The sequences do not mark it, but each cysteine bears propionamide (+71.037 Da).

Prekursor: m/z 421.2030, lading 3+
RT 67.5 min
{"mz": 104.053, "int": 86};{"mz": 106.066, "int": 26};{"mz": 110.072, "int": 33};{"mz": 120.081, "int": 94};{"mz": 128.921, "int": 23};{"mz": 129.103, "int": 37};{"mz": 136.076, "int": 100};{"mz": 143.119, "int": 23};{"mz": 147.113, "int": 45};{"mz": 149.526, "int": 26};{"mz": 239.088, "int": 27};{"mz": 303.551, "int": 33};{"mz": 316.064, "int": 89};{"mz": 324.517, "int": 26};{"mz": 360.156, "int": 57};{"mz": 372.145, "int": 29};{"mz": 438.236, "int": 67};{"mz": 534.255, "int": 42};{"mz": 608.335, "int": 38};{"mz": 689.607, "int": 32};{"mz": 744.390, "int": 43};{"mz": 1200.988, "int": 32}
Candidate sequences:
- DPFYMGLYQK (prob. 90%)
Modified residues: none; Elemental formula: C60H84N12O16S; Bonds covered: 4 of 9; From protein: Malic enzyme (ME2, A0A3Q1MWG7); Stretches of unproven order: D1-F3, Y4-M5, G6-L7, Y8-Q9
Interpreted peaks: immonium M 104.053 | immonium F 120.081 | y1-H2O 129.103 | immonium Y 136.076 | y1 147.113 | b3 360.156 | y3 438.236 | y5 608.335

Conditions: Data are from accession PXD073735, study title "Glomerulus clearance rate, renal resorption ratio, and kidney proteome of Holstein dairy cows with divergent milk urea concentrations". Organism: Bos taurus. Experimental condition: strain: German Holstein; material: kidney cortex and medulla; medium: total mixed ration, 15% crude protein. Enzyme used for proteolysis: trypsin. Which instrument? Q Exactive HF.